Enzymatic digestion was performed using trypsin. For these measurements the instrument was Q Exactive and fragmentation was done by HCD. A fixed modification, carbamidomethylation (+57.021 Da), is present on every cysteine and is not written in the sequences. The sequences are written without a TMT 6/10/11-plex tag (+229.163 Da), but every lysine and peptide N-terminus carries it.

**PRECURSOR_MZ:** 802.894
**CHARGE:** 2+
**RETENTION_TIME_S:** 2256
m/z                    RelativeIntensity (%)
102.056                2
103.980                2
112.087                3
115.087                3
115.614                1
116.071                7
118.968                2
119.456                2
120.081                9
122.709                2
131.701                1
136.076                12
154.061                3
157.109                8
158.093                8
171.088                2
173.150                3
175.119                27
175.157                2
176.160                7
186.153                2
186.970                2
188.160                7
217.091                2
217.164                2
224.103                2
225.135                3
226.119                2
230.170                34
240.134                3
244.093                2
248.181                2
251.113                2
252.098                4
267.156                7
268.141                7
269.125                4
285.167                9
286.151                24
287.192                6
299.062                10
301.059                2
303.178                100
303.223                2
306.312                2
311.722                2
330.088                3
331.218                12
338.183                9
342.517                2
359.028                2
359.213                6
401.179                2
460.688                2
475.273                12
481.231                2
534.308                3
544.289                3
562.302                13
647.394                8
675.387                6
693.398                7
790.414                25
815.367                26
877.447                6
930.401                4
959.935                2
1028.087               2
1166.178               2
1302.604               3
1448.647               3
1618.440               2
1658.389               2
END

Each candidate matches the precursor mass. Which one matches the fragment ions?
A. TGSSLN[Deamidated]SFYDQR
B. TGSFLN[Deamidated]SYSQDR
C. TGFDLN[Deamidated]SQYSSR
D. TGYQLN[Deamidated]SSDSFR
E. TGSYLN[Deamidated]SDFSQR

Option A, TGSSLN[Deamidated]SFYDQR. Matched b and y ions: 11 for A, 3 for B, 2 for C, 2 for D and 5 for E.

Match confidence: almost certain, 99%
Fragment ions:
112.087  immonium R-NH3
120.081  immonium F
136.076  immonium Y
157.109  y1-H2O
158.093  y1-NH3
175.119  y1
230.170  intact tag
244.093  DQ internal
285.167  y2-H2O
286.151  y2-NH3
303.178  y2
303.223  a1
331.218  b1
401.179  y3-NH3
475.273  b3
534.308  a4
544.289  b4-H2O
562.302  b4
647.394  a5
675.387  b5
790.414  b6
815.367  y6
877.447  b7
930.401  y7
1302.604  b10